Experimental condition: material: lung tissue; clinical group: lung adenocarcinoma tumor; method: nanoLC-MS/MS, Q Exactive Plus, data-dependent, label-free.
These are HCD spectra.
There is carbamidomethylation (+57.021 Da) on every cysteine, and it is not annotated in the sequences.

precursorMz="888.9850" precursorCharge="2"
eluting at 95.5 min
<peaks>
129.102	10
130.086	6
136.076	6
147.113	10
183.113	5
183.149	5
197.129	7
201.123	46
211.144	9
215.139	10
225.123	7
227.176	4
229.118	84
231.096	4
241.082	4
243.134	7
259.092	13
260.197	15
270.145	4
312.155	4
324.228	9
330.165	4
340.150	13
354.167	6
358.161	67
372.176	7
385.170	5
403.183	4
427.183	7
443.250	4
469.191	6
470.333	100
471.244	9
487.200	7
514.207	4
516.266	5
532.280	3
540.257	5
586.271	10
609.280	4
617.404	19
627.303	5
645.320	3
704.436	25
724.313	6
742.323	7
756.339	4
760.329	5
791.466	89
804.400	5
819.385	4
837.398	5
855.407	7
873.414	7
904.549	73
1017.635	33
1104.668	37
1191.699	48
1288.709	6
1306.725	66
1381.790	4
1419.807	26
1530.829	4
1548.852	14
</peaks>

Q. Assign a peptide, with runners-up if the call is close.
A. VEELDSSLISSFPLLK (high, 99%)

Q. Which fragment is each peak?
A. 147.113 -> y1 +K | 260.197 -> y2 +L | 470.333 -> y4 +PL | 617.404 -> y5 +F | 704.436 -> y6 +S | 791.466 -> y7 +S | 904.549 -> y8 +I | 1017.635 -> y9 +L | 1104.668 -> y10 +S | 1191.699 -> y11 +S | 1306.725 -> y12 +D | 1419.807 -> y13 +L | 1548.852 -> y14 +E | 229.118 -> b2 +VE | 358.161 -> b3 +E | 471.244 -> b4 +L | 586.271 -> b5 +D | 760.329 -> b7 +SS | 873.414 -> b8 +L | 129.102 -> y1-H2O | 130.086 -> y1-NH3 | 1288.709 -> y12-H2O | 1530.829 -> y14-H2O | 340.150 -> b3-H2O | 742.323 -> b7-H2O | 855.407 -> b8-H2O | 201.123 -> a2 | 330.165 -> a3 | 443.250 -> a4 | 183.149 -> internal-PL-CO | 211.144 -> internal-PL | 215.139 -> internal-EL-CO | 225.123 -> internal-EL-H2O | 227.176 -> internal-LI | 231.096 -> internal-EE-CO | 241.082 -> internal-EE-H2O | 243.134 -> internal-EL | 259.092 -> internal-EE | 324.228 -> internal-PLL | 354.167 -> internal-EEL-H2O | 372.176 -> internal-EEL | 403.183 -> internal-LDSS | 487.200 -> internal-EELD

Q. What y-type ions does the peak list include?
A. y1, y2, y4, y5, y6, y7, y8, y9, y10, y11, y12, y13 and y14.

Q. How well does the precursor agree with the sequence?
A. That is an error of -0.1 ppm, since the calculated m/z is 888.9851.

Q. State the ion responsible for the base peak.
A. Peak m/z 470.333 -> y4: the last 4 residues (PLLK), charge 1+.